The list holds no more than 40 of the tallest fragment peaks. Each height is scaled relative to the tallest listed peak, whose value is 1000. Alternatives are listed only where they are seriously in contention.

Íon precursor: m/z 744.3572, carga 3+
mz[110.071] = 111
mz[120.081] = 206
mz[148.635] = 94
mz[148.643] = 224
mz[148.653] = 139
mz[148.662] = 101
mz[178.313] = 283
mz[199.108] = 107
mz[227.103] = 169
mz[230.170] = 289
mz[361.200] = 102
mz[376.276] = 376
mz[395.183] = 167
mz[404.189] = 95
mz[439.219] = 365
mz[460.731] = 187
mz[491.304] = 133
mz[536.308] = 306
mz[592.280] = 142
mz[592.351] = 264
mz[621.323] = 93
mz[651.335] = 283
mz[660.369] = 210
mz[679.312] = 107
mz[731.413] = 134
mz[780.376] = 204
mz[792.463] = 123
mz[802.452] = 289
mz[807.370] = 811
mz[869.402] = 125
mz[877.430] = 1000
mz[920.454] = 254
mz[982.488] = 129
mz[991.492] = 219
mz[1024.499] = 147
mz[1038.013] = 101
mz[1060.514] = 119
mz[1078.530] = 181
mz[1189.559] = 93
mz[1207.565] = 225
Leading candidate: [+229.1629]-MC[+57.0215]ASQLASEFPEDC[+57.0215]K[+229.1629] - 99%
Chemical formula: C88[13C]8H153N21[15N]2O31S3; Calculated monoisotopic mass: 2230.0474 Da; Precursor error: +1.1 ppm; Matched intensity: 64%; Backbone bonds with an ion: 12 of 14; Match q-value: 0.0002; Residues the ladder does not order: M1-A3
Ion assignments: 120.08: imm(F), 199.11: PE-CO internal, 227.10: PE internal, 230.17: intact tag, 376.28: y1, 439.22: y5²⁺, 536.31: y2, 592.28: b3, 651.34: y3, 679.31: b4, 780.38: y4, 807.37: b5, 877.43: y5, 920.45: b6, 991.49: b7, 1024.50: y6, 1060.51: b8-H2O, 1078.53: b8, 1189.56: b9-H2O, 1207.57: b9

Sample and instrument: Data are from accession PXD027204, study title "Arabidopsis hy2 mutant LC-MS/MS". Sample species: Arabidopsis thaliana. Experimental condition: strain: Col-4; material: seedlings; genotype: wild type; medium: half-strength Murashige and Skoog, 1% sucrose, agar; fraction: 5. Protease for the digest: trypsin. Fragment spectra were generated by HCD and measured on Orbitrap Fusion Lumos.